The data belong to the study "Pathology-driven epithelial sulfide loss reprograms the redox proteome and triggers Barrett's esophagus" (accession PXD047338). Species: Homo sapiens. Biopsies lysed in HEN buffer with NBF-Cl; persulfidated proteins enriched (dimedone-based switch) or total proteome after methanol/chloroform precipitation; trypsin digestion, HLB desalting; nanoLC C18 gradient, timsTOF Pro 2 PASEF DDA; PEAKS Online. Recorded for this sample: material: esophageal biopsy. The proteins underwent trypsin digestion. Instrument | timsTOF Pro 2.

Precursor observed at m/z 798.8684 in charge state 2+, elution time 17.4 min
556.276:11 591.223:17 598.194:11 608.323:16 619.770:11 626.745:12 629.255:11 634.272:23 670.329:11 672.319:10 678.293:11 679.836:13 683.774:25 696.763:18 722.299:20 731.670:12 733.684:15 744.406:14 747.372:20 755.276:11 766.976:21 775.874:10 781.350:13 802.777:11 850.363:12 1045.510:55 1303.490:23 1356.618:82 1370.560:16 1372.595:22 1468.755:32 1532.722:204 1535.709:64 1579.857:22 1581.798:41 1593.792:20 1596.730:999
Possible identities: {"LQGEM[Oxidation]M[Oxidation]KLSEENR": "90%"}
Mods: oxidation on M5 and oxidation on M6
Formula: C63H109N19O25S2
Calculated mass: 1595.7283 Da
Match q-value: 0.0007
Protein's organism: Homo sapiens
Fragment ions: y5 at 634.27 | y6 at 747.37 | y11^2+ at 678.29 | b6 at 722.30 | b7 at 850.36